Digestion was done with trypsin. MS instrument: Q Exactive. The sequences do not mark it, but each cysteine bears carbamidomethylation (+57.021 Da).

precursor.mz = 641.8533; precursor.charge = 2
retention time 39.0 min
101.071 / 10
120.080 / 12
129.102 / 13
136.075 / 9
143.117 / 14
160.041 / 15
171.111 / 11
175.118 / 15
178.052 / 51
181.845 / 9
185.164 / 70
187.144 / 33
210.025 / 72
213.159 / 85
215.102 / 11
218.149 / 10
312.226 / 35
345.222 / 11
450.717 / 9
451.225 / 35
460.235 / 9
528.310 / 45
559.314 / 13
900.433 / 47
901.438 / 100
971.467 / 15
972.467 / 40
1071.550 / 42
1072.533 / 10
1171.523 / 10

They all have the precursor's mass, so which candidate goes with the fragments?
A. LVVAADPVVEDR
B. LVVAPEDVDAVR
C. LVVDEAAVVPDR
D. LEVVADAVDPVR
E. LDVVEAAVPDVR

(B)

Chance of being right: 99%
Ions assigned: b_2 = 213.16; a_2 = 185.16; y_8 = 900.43; b_3 = 312.23; y_9 = 971.47; y_1 = 175.12; y_5 = 559.31; y_3 = 345.22; y_8 2+ = 450.72